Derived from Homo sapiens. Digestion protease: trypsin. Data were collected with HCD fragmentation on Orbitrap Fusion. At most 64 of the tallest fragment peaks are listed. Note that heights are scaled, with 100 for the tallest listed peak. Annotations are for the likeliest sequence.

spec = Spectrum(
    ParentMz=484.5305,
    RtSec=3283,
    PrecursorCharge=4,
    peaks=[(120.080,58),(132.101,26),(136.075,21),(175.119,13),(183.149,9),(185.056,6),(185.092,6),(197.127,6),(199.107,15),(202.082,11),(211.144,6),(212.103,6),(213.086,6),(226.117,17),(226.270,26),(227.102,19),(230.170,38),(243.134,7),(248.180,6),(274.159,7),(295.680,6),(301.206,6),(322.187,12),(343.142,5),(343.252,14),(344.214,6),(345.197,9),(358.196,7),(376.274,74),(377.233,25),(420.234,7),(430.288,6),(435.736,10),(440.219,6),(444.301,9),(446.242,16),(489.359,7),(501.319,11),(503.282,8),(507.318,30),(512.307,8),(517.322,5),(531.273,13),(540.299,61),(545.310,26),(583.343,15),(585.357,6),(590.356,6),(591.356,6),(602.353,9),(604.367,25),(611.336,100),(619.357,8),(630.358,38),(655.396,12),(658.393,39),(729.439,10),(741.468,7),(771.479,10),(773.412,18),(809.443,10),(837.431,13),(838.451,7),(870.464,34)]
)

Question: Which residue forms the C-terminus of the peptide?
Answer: Lysine, i.e. K.

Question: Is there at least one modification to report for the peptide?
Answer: Yes: a TMT 6/10/11-plex tag on the N-terminus and a TMT 6/10/11-plex tag on K13.

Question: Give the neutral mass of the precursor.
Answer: 1934.093 Da, from (m/z − 1.00728) × 4.

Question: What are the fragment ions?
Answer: 120.080 = imm. F; 230.170 = intact tag; 345.197 = b1; 376.274 = y1; 446.242 = b2; 507.318 = y2; 517.322 = a3; 545.310 = b3; 604.367 = y3; 630.358 = y9-H2O 2+; 658.393 = b4; 771.479 = b5

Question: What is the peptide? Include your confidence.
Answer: [+229.1629]-DTVLLPQTSFPMK[+229.1629] (prob. 99%)

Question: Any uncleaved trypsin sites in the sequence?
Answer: None were missed.

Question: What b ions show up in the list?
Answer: b1, b2, b3, b4 and b5.